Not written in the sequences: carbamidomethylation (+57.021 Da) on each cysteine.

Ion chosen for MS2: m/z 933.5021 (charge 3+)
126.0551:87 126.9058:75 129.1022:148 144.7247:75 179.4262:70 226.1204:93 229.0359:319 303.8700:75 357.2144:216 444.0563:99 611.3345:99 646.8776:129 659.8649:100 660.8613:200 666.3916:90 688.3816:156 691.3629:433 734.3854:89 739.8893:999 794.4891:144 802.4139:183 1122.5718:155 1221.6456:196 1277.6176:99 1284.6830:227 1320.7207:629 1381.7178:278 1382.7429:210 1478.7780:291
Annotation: 357.2144 = y3, 688.3816 = y6, 802.4139 = y8, 1284.6830 = y14, 1381.7178 = y15, 691.3629 = y15++, 1478.7780 = y16, 739.8893 = y16++, 666.3916 = b6, 794.4891 = b7, 1221.6456 = b11, 611.3345 = b11++, 1320.7207 = b12, 660.8613 = b12++, 1122.5718 = y23-NH3++
Proposed sequence: KPQLAQKPSQDVPPPATAAAGGPPHPQL 90%
Mods: none
Chemical formula: C125H200N36O37
Theoretical neutral mass: 2797.4875 Da
Mass error: -1.1 ppm
Matched intensity: 72%
Backbone bonds with an ion: 9 of 27
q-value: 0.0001
Protein match: Synapsin-1 (SYN1, P17600)
Protein positions: 633-660
Taxon: Homo sapiens
Neutral mass: 2797.484 Da
Order not shown by the fragments: K1-Q6, P8-D11, P15-A20, P23-H25, P26-L28

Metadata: Material from Homo sapiens was analysed. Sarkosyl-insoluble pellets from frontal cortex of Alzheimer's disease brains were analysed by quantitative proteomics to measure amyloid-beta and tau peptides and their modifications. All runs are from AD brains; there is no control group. Experimental condition: material: frontal cortex; clinical group: Alzheimer's disease. The protease used was Lys-N. Data were collected with HCD fragmentation on Orbitrap Eclipse.